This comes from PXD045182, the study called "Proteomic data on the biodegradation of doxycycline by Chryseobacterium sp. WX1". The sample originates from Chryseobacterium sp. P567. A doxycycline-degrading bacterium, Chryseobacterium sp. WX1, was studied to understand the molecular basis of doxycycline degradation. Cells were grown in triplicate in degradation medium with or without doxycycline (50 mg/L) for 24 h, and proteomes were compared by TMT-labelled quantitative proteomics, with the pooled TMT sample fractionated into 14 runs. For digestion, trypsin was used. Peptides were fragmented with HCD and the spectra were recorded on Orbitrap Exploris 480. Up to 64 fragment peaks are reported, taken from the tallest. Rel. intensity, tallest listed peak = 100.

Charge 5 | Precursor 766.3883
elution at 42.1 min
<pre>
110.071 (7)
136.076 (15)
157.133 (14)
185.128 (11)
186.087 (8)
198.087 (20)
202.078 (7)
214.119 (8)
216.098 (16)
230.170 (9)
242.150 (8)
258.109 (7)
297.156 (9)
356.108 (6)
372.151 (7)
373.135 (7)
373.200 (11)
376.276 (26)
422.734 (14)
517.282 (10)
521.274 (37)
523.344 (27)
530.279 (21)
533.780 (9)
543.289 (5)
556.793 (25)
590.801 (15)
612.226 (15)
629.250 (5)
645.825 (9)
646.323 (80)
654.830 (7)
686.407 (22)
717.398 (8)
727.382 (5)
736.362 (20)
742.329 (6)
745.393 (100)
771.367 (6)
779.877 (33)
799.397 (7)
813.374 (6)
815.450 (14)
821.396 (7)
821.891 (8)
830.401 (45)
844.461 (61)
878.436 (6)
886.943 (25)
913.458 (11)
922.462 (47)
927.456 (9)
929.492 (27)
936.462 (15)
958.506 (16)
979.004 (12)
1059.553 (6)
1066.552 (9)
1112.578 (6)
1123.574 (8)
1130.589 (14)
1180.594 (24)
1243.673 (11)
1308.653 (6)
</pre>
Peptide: (tmt)-SAEEVVNTAIQEDANAIALTSYQGGHNEYFK(tmt) (0.99)
Modifications: a TMT 6/10/11-plex tag on the N-terminus and a TMT 6/10/11-plex tag on K31 | Molecular formula: C162[13C]8H261N41[15N]2O57 | Calculated monoisotopic mass: 3826.9056 Da | Error: -0.1 ppm | Share of listed intensity explained: 81% | Bond coverage: 23 of 30 | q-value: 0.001 | Order taken from the database: S1-E3, Q11-A16
Fragment annotation: 110.071 is imm(H), 136.076 is imm(Y), 157.133 is int AI-CO, 185.128 is int AI, 186.087 is int AN, 198.087 is int NT-H2O, 214.119 is int VN, 216.098 is int NT, 230.170 is whole tag, 242.150 is int IQ, 258.109 is int QE, 372.151 is int DANA, 373.135 is int QED, 376.276 is y1+, 517.282 is b3+, 523.344 is y2+, 533.780 is y6++, 590.801 is y8++, 645.825 is y9-H2O++, 646.323 is b4+, 654.830 is y9++, 686.407 is y3+, 717.398 is a5+, 727.382 is b5-H2O+, 736.362 is y10++, 745.393 is b5+, 771.367 is y11-NH3++, 779.877 is y11++, 815.450 is y4+, 821.396 is y12-H2O++, 821.891 is y12-NH3++, 830.401 is y12++, 844.461 is b6+, 878.436 is y13-NH3++, 886.943 is y13++, 913.458 is y14-H2O++, 922.462 is y14++, 929.492 is y5+, 958.506 is b7+, 979.004 is y15++, 1059.553 is b8+, 1066.552 is y6+, 1112.578 is b9-H2O+, 1123.574 is y7+, 1130.589 is b9+, 1180.594 is y8+, 1243.673 is b10+, 1308.653 is y9+